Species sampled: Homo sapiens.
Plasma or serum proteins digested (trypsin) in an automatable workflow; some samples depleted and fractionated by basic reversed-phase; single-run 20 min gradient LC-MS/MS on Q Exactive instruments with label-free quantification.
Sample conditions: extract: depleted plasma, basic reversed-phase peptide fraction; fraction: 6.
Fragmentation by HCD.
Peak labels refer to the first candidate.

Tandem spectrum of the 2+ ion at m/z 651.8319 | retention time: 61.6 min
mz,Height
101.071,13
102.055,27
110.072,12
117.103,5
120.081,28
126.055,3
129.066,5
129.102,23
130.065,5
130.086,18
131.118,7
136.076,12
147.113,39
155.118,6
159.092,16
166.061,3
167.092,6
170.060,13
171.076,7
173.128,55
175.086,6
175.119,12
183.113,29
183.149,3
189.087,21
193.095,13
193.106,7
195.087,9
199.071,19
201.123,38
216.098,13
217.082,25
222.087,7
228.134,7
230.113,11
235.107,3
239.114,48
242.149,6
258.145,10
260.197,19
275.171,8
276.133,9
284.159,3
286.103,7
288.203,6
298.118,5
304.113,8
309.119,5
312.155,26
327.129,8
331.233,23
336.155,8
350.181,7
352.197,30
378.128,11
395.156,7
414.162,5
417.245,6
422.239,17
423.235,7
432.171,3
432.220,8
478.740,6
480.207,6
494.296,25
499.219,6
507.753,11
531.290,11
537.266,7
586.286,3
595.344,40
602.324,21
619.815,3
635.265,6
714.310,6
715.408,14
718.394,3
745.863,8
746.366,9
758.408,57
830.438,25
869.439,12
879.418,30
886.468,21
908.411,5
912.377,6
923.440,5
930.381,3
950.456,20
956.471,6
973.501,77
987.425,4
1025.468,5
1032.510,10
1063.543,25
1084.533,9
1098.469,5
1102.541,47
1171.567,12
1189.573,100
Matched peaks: 1189.57 -> y10+, 973.50 -> y8+, 758.41 -> y6+, 173.13 -> a2+, 1102.54 -> y9+, 595.34 -> y5+, 147.11 -> y1+, 201.12 -> b2+, 183.11 -> b2-H2O+, 102.06 -> immonium E, 312.16 -> b3-H2O+, 494.30 -> y4+, 217.08 -> internal SE, 129.10 -> y1-H2O+, 331.23 -> y3+, 886.47 -> y7+, 189.09 -> internal SE-CO, 260.20 -> y2+, 199.07 -> internal SE-H2O, 130.09 -> y1-NH3+, 216.10 -> internal SQ, 101.07 -> immonium Q, 869.44 -> y7-NH3+, 136.08 -> immonium Y, 1171.57 -> y10-H2O+, 1084.53 -> y9-H2O+, 336.16 -> internal TYA, 304.11 -> internal SES, 286.10 -> internal SES-H2O, 478.74 -> y8-NH3++, 499.22 -> internal YTYA, 956.47 -> y8-NH3+, 480.21 -> internal SQYT, 586.29 -> y10-H2O++, 235.11 -> internal YA, 432.17 -> internal SESQ
Best match: ISESQYTYALK
Chance of being right: 0.99
Mods: none; Share of listed intensity explained: 57%; Cleavages seen: 10 of 10; Taxon: Homo sapiens; Residues whose order the peaks leave open: none